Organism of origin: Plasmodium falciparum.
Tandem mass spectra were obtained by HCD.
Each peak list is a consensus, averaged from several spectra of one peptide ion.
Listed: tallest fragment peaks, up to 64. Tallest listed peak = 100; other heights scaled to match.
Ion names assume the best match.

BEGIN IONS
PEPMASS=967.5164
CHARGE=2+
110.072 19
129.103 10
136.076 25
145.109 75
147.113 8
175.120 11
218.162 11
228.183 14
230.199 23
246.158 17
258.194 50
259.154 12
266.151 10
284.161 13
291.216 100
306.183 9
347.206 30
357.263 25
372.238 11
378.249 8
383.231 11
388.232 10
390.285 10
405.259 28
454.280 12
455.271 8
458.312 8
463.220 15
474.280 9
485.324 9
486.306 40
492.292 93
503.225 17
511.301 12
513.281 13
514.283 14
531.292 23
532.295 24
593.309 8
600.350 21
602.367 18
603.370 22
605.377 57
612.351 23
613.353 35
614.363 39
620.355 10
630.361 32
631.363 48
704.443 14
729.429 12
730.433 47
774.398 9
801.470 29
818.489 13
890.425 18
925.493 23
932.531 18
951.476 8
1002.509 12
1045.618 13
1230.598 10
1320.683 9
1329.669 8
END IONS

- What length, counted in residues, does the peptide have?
  The peptide is 14 residues long.

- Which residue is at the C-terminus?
  The residue is lysine (K).

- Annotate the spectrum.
  y1+ 291.216; y2+ 405.259; y3+ 492.292; y4+ 605.377; y5+ 704.443; y6+ 818.489; y7+ 932.531; y8+ 1045.618; y10+ 1320.683; b1+ 258.194; b2+ 357.263; b3+ 486.306; b4+ 614.363; b5+ 774.398; b7+ 1002.509; b9+ 1230.598; b10+ 1329.669; y2-NH3+ 388.232; y3-H2O+ 474.280; y6-NH3+ 801.470; a1+ 230.199; a3+ 458.312; tag ion 145.109

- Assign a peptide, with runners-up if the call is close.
  [iTRAQ4plex]-IVEQC[Carbamidomethyl]DINNVISNK[iTRAQ4plex], near certain, 99%

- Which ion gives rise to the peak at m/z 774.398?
  The peak at m/z 774.398 is b5+: the first 5 residues (IVEQC), charge 1+.

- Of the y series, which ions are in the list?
  y1, y2, y3, y4, y5, y6, y7, y8 and y10.

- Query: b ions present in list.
  b1, b2, b3, b4, b5, b7, b9 and b10.